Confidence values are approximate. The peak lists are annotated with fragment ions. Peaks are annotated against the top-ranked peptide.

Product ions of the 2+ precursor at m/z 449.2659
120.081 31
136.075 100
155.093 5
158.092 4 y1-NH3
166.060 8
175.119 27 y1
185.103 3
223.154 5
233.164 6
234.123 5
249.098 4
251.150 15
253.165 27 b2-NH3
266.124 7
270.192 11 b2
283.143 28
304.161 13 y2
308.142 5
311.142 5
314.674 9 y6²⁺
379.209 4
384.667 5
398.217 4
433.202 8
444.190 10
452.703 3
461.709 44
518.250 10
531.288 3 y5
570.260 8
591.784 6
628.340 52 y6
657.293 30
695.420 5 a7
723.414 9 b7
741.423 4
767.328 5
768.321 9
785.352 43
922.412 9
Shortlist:
1. LRPGLGER (0.99)
Modified residues: none | Formula: C38H68N14O11 | Calculated mass: 896.5192 Da | Precursor mass error: -2.2 ppm | Explained intensity: 27% | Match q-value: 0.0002 | Neutral mass: 896.517 Da
Apparently also in the isolation window: YFLHQSHEER (3+), giving y3 433.202, y4 570.260, y5 657.293, y6 785.352, y7 922.412

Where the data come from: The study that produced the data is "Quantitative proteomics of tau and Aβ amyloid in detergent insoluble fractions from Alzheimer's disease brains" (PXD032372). The sample was sourced from Homo sapiens. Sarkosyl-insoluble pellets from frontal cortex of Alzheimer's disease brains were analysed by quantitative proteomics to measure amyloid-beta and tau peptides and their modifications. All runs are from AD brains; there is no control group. Conditions of this sample: material: frontal cortex; clinical group: Alzheimer's disease. Proteins were cut into peptides with trypsin. Fragment spectra were generated by HCD and measured on Orbitrap Eclipse.